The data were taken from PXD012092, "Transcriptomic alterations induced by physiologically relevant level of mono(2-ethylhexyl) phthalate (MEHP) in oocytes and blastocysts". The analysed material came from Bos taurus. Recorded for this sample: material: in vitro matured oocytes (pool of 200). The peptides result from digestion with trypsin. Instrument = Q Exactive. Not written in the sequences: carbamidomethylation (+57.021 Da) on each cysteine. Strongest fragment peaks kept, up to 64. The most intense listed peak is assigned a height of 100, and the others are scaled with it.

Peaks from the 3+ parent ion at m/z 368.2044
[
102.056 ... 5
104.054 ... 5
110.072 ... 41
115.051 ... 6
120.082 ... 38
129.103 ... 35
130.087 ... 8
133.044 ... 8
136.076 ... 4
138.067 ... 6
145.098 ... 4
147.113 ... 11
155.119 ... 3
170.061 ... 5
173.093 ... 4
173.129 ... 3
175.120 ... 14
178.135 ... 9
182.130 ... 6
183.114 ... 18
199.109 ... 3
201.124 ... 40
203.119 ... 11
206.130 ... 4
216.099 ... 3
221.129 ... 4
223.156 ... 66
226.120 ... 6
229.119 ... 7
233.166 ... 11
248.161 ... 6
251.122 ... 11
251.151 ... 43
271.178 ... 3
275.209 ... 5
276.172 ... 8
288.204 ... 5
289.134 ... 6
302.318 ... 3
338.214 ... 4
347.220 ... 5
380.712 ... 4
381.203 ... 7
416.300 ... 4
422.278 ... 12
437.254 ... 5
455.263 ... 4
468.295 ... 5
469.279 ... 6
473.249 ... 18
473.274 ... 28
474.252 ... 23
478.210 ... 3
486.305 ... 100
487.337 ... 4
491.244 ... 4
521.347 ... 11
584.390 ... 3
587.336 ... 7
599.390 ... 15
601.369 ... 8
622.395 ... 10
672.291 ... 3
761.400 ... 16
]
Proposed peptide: LDICKPQTK
Conf.: near certain, 99%
Alternatives: nothing close
Formula: C47H83N13O15S
Share of listed intensity explained: 23%
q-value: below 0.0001
Neutral mass: 1101.591 Da
Ion assignments:
[
102.056 ... 5 [unassigned]
104.054 ... 5 [unassigned]
110.072 ... 41 [unassigned]
115.051 ... 6 [unassigned]
120.082 ... 38 [unassigned]
129.103 ... 35 [y1-H2O]
130.087 ... 8 [y1-NH3]
133.044 ... 8 [immonium C(cam)]
136.076 ... 4 [unassigned]
138.067 ... 6 [unassigned]
145.098 ... 4 [unassigned]
147.113 ... 11 [y1]
155.119 ... 3 [unassigned]
170.061 ... 5 [unassigned]
173.093 ... 4 [unassigned]
173.129 ... 3 [unassigned]
175.120 ... 14 [unassigned]
178.135 ... 9 [unassigned]
182.130 ... 6 [unassigned]
183.114 ... 18 [unassigned]
199.109 ... 3 [unassigned]
201.124 ... 40 [a2]
203.119 ... 11 [unassigned]
206.130 ... 4 [unassigned]
216.099 ... 3 [unassigned]
221.129 ... 4 [unassigned]
223.156 ... 66 [unassigned]
226.120 ... 6 [unassigned]
229.119 ... 7 [b2]
233.166 ... 11 [unassigned]
248.161 ... 6 [y2]
251.122 ... 11 [unassigned]
251.151 ... 43 [unassigned]
271.178 ... 3 [unassigned]
275.209 ... 5 [unassigned]
276.172 ... 8 [unassigned]
288.204 ... 5 [unassigned]
289.134 ... 6 [unassigned]
302.318 ... 3 [unassigned]
338.214 ... 4 [unassigned]
347.220 ... 5 [unassigned]
380.712 ... 4 [unassigned]
381.203 ... 7 [y6^2]
416.300 ... 4 [unassigned]
422.278 ... 12 [unassigned]
437.254 ... 5 [unassigned]
455.263 ... 4 [y4-H2O]
468.295 ... 5 [unassigned]
469.279 ... 6 [unassigned]
473.249 ... 18 [unassigned]
473.274 ... 28 [y4]
474.252 ... 23 [unassigned]
478.210 ... 3 [unassigned]
486.305 ... 100 [unassigned]
487.337 ... 4 [unassigned]
491.244 ... 4 [unassigned]
521.347 ... 11 [unassigned]
584.390 ... 3 [unassigned]
587.336 ... 7 [unassigned]
599.390 ... 15 [unassigned]
601.369 ... 8 [y5]
622.395 ... 10 [unassigned]
672.291 ... 3 [unassigned]
761.400 ... 16 [y6]
]